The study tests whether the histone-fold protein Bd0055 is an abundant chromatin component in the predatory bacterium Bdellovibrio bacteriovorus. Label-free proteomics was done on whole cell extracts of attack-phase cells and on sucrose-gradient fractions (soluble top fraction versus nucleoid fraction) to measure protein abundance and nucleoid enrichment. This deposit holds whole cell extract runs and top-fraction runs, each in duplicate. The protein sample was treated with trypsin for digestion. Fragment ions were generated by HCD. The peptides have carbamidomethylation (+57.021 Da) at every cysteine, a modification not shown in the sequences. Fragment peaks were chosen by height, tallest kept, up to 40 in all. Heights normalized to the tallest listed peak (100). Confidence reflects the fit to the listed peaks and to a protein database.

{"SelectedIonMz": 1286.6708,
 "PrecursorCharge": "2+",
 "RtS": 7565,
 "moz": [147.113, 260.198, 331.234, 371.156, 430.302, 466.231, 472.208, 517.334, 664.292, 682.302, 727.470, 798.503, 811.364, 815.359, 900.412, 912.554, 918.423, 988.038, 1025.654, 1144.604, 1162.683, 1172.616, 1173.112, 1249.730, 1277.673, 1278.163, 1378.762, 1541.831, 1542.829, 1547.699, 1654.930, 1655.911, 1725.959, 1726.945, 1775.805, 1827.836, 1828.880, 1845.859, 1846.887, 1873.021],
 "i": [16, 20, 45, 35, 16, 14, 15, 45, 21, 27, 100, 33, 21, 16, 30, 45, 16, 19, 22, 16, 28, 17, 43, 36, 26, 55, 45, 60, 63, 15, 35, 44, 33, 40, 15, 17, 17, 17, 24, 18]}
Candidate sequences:
  EVGPTDTFALYESHLNAPISVALK (prob. 0.99)
PTMs: none; Chemical formula: C117H182N28O37; Theoretical neutral mass: 2571.3221 Da; Mass error: +1.9 ppm; Bond coverage: 17 of 23; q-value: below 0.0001; Organism: Bdellovibrio bacteriovorus; Order not shown by the fragments: E1-V2, G3-T7, P18-I19
Assignments: 147.113 y1, 260.198 y2, 331.234 y3, 371.156 int GPTD, 430.302 y4, 466.231 b5-18, 517.334 y5, 682.302 b7-18, 727.470 y7, 798.503 y8, 900.412 b9-18, 912.554 y9, 918.423 b9, 1025.654 y10, 1162.683 y11, 1172.616 y22^2, 1173.112 y22^2 13C, 1249.730 y12, 1277.673 precursor-18^2, 1278.163 precursor-17^2, 1378.762 y13, 1541.831 y14, 1542.829 y14 13C, 1547.699 b14, 1654.930 y15, 1725.959 y16, 1827.836 b17-18, 1845.859 b17, 1873.021 y17